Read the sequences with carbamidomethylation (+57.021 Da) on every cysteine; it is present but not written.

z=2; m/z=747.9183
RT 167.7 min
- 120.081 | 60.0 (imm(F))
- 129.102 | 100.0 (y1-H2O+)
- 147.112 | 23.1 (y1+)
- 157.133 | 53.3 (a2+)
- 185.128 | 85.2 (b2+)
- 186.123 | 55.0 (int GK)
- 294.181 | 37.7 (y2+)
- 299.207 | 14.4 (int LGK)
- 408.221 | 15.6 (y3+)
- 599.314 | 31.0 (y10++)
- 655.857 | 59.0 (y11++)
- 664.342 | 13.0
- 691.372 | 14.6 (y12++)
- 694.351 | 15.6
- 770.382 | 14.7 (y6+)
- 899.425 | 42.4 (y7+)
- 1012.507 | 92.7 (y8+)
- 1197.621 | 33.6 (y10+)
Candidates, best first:
1. LALGKLENTFNFK, confident
Elemental formula: C70H111N17O19
Calculated monoisotopic mass: 1493.8242 Da
Protein's organism: Pseudomonas putida
Observed mass: 1493.822 Da

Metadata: The sample is from Pseudomonas putida KT2440. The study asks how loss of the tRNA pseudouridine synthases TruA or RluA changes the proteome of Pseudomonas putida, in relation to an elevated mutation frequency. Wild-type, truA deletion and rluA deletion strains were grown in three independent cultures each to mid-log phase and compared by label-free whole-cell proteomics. Recorded for this sample: strain: PaW85 (KT2440 isogenic); material: whole cells; genotype: rluA deletion; medium: M9 glucose + casamino acids; time: mid-log phase. The proteins underwent trypsin digestion. Note that the instrument was LTQ Orbitrap XL.